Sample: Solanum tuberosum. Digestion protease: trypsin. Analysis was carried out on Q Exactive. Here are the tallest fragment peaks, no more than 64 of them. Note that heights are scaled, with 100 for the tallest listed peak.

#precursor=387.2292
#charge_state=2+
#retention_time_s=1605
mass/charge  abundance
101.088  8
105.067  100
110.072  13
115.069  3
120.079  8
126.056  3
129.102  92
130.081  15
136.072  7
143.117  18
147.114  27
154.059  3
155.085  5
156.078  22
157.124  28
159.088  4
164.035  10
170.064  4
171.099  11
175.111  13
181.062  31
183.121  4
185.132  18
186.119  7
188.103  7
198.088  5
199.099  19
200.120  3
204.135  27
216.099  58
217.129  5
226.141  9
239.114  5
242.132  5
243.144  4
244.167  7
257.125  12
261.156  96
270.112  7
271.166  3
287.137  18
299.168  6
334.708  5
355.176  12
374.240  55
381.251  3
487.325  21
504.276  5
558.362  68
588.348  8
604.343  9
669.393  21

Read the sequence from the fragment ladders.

The 2+ precursor at m/z 387.2292 corresponds to a neutral mass of 772.444 Da.

The y series is read from the C-terminus and starts from water plus a proton (19.018):
y1 147.114: +128.096 = K
y2 204.135: +57.021 = G
y3 261.156: +57.021 = G
y4 374.240: +113.084 = L/I
y5 487.325: +113.085 = L/I
y6 558.362: +71.037 = A
MH+ exceeds the last y ion by 215.09, corresponding to a gap, perhaps N + T, or Q + S

b ions read from the N-terminal end; the starting point is a proton (1.007):
b2 216.099: +215.092 = a gap, perhaps N + T, or Q + S
b3 287.137: +71.038 = A

Result: (215.092 Da)ALLGGK, incomplete where a mass is shown. L = Leu or Ile.

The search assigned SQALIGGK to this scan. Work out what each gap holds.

215.092 Da is SQ, whose residues add up to 215.091.
Calculated mass 772.444 Da; observed 772.444 Da.

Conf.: almost certain
Peak annotations: 129.102 -> y1-H2O; 147.114 -> y1; 188.103 -> a2; 198.088 -> b2-H2O; 204.135 -> y2; 216.099 -> b2; 243.144 -> y3-H2O; 244.167 -> y5++; 261.156 -> y3; 270.112 -> b3-NH3; 287.137 -> b3; 374.240 -> y4; 487.325 -> y5; 558.362 -> y6; 669.393 -> y7-NH3